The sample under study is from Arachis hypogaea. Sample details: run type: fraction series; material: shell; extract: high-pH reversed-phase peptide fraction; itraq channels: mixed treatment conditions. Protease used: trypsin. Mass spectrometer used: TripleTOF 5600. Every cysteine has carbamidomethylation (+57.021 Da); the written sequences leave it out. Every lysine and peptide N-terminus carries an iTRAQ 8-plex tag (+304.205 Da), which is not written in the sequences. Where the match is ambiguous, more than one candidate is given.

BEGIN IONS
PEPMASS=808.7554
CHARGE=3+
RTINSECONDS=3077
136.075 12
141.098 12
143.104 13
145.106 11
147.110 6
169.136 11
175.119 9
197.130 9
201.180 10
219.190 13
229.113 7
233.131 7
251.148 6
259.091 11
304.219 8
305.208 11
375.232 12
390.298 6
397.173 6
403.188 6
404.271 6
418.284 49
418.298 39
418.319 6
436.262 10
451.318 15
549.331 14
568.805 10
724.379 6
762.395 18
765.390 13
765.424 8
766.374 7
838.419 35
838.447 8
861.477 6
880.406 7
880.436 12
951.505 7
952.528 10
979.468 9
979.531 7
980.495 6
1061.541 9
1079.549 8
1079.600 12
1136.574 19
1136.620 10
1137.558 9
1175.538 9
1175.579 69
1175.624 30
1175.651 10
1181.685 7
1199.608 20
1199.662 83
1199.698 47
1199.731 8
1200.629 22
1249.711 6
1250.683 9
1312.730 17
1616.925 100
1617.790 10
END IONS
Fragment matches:
| m/z | ion |
|---|---|
| 175.119 | y1 |
| 375.232 | y3 |
| 765.390 | y7 |
| 880.406 | y8 |
| 979.468 | y9 |
| 1175.624 | y11 |
| 549.331 | b2 |
| 838.419 | b5 |
| 951.505 | b6 |
| 1079.549 | b7 |
| 1136.574 | b8 |
| 1061.541 | b7-H2O |
| 305.208 | whole tag |
Top candidate: MLSSDIQGIPVVDAGFDSIR
Estimated probability: 98%
Alternative assignments: nothing close
Calculated monoisotopic mass: 2423.2673 Da; Precursor mass error: -9.5 ppm; Matched intensity: 18%